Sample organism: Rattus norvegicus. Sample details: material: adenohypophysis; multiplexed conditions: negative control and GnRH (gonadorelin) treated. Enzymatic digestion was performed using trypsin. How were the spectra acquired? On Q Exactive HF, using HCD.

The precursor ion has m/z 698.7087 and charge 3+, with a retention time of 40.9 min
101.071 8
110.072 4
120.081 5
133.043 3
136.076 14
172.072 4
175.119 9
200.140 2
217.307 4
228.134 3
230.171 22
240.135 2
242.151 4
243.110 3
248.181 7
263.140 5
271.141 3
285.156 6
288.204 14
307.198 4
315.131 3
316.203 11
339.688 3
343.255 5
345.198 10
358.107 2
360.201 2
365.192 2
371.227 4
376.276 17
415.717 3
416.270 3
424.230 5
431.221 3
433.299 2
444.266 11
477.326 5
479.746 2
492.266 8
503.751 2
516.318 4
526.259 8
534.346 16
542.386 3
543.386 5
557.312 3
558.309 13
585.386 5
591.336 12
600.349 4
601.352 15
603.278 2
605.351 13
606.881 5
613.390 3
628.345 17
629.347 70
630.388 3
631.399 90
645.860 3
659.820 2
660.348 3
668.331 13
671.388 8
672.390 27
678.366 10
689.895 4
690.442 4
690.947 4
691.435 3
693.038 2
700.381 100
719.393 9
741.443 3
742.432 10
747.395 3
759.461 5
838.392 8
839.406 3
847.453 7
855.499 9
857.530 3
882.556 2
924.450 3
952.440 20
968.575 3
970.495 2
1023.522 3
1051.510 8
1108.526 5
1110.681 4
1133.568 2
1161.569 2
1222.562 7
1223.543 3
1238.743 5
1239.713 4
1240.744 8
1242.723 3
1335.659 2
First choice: (+229.16)-DVFSC(+57.02)NVGNLQPGTK(+229.16)
Confidence: confident
Precursor mass error: +2.9 ppm; Explained intensity: 37%; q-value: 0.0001
Matched peaks: imm(Q) 101.071 | imm(F) 120.081 | imm(C(cam)) 133.043 | cleaved tag 230.171 | int NVG 271.141 | int GNL 285.156 | y4-H2O++ 307.198 | y4++ 316.203 | b1 345.198 | y5-H2O++ 371.227 | y1 376.276 | a2 416.270 | b2 444.266 | y2 477.326 | y3 534.346 | b3 591.336 | y4-H2O 613.390 | y4 631.399 | b4 678.366 | precursor-NH3+++ 693.038 | y5-H2O 741.443 | y5-NH3 742.432 | y5 759.461 | b5 838.392 | a6 924.450 | b6 952.440 | y7-H2O 968.575 | b7 1051.510 | b8 1108.526 | b10 1335.659